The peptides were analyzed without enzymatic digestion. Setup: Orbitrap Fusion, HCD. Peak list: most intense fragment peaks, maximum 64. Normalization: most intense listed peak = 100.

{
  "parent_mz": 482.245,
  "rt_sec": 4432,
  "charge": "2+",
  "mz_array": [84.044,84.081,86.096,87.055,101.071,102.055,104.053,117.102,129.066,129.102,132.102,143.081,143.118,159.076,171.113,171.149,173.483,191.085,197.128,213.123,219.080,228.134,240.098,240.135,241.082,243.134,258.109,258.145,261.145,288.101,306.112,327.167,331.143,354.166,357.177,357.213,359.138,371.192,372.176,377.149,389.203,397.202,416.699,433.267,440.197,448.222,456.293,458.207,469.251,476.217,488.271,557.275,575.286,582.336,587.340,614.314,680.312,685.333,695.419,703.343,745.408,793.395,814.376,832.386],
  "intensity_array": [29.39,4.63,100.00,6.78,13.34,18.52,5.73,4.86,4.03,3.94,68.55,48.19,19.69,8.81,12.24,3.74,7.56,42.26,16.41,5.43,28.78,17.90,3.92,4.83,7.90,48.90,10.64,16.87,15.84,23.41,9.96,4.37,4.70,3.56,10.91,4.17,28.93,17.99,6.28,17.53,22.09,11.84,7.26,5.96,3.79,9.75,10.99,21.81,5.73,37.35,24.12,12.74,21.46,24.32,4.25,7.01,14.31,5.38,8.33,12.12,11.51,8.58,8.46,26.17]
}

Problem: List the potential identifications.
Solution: {"SMSAVVQEL": 0.99}

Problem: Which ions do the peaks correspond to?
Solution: Imm-E-H2O 84.044; Imm-L/I 86.096; Imm-Q 101.071; Imm-E 102.055; Imm-M 104.053; y1 132.102; internal AV-CO 143.118; internal SA 159.076; internal AV 171.113; a2 191.085; b2 219.080; internal VQ 228.134; internal QE-H2O 240.098; internal SAV-H2O 240.135; y2-H2O 243.134; internal QE 258.109; internal SAV 258.145; y2 261.145; b3-H2O 288.101; b3 306.112; internal VQE 357.177; internal SAVV 357.213; b4-H2O 359.138; y3-H2O 371.192; y3-NH3 372.176; b4 377.149; y3 389.203; a5 448.222; b5-H2O 458.207; b5 476.217; y4 488.271; b6-H2O 557.275; b6 575.286; y5 587.340; b7-H2O 685.333; b7 703.343; y7 745.408; b8-H2O 814.376; b8 832.386

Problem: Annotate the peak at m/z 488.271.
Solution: m/z 488.271 is due to y4, that is, the last 4 residues (VQEL), charge 1+.